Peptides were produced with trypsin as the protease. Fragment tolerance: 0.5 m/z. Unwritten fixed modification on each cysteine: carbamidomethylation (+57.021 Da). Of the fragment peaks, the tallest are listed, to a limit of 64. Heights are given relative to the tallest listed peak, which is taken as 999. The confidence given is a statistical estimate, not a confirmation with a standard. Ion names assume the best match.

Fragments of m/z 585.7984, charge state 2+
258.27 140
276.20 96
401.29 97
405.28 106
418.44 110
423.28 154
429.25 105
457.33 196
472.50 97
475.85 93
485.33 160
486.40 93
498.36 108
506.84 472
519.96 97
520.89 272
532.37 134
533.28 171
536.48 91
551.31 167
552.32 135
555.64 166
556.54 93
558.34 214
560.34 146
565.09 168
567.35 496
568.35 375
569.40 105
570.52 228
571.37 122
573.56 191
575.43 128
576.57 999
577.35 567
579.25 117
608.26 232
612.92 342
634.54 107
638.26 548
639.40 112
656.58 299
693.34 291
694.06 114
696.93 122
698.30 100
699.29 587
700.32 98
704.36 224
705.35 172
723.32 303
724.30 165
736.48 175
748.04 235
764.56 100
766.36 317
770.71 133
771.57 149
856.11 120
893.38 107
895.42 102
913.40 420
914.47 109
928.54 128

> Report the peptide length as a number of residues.
The peptide has 10 residues.

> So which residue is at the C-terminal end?
Arginine [R].

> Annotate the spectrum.
276.20 y2; 423.28 y3; 551.31 y4; 638.26 y5; 766.36 y6; 913.40 y7; 457.33 y7(2+); 506.84 y8(2+); 533.28 b5; 895.42 b8; 576.57 precursor-H2O(2+); 639.40 y5 iso1; 914.47 y7 iso1

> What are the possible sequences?
SAVFQSQFTR [confident]

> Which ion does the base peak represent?
You are looking at precursor-H2O(2+) at m/z 576.57, which corresponds to the whole peptide after loss of water.

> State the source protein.
BTB domain-containing protein (A0A8W8JZV6), residues 51 to 60 (not unique: other genes encoding it, 1).